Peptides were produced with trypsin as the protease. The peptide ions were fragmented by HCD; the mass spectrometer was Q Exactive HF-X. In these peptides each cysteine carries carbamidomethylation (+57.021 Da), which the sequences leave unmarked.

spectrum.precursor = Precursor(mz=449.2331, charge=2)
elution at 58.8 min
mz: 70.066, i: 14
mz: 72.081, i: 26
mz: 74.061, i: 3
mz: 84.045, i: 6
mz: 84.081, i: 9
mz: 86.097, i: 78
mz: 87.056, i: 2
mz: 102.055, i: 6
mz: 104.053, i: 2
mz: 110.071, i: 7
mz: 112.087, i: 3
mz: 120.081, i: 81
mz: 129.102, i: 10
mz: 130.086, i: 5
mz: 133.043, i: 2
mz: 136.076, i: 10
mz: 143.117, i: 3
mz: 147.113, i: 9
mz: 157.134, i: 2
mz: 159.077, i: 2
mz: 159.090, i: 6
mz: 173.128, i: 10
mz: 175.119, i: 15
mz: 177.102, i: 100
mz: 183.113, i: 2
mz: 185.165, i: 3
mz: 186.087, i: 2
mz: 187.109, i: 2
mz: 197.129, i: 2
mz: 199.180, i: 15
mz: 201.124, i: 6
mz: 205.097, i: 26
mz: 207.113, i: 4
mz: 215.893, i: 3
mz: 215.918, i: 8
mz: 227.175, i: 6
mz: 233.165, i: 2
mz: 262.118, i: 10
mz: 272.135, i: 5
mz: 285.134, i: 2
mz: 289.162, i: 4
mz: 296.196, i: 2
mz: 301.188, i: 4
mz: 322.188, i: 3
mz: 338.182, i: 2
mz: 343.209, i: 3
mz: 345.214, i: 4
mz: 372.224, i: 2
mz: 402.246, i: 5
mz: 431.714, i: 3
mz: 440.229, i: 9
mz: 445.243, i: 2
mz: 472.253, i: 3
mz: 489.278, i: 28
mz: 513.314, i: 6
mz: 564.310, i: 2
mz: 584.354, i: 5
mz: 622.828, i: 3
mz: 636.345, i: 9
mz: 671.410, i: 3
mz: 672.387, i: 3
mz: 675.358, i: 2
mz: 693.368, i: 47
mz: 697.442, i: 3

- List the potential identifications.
  1. GFGFSINR, probability 99%

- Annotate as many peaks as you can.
  175.119: y1+
289.162: y2+
402.246: y3+
489.278: y4+
636.345: y5+
693.368: y6+
205.097: b2+
262.118: b3+
272.135: y2-NH3+
472.253: y4-NH3+
675.358: y6-H2O+
338.182: y6-H2O++
177.102: a2+
440.229: parent-H2O++
173.128: internal SI-CO
183.113: internal SI-H2O
201.124: internal SI
86.097: imm(L/I)
87.056: imm(N)
112.087: imm(R-NH3)
120.081: imm(F)

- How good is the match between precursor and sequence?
  The m/z calculates to 449.2325, so the error is +1.3 ppm.

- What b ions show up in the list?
  b2 and b3.

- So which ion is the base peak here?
  At m/z 177.102 the ion is a2+, which denotes the first 2 residues (GF), charge 1+, minus CO.

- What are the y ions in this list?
  y1, y2, y3, y4, y5 and y6.